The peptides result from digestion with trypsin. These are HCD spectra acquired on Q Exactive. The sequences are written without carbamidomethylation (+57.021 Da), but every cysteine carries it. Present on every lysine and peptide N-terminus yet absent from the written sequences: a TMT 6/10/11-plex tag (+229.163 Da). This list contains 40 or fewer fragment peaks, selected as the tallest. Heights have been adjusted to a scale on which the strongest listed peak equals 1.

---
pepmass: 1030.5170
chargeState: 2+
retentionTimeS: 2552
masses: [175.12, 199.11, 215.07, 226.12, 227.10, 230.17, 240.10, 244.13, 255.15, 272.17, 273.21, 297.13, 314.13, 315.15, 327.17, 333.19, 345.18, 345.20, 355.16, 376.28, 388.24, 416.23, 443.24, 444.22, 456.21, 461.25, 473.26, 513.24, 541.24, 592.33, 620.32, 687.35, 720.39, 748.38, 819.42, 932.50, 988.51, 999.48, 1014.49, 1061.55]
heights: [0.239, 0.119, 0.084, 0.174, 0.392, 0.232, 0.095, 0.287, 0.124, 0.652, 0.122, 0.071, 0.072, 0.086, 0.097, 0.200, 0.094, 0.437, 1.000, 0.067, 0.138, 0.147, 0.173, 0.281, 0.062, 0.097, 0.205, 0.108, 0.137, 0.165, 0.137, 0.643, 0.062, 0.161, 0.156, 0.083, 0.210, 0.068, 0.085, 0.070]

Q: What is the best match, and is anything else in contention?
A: DAGFQALEEQNQVEPR
Match confidence: very high, 99%

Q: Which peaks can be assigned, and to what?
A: 175.12 = y1 | 272.17 = y2 | 999.48 = y8 | 345.20 = b1 | 416.23 = b2 | 473.26 = b3 | 620.32 = b4 | 748.38 = b5 | 819.42 = b6 | 932.50 = b7 | 1061.55 = b8 | 255.15 = y2-NH3 | 388.24 = a2 | 592.33 = a4 | 720.39 = a5 | 230.17 = cleaved tag

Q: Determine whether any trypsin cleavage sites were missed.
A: No missed cleavages.

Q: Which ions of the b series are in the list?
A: b1, b2, b3, b4, b5, b6, b7 and b8.

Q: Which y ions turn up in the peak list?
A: y1, y2 and y8.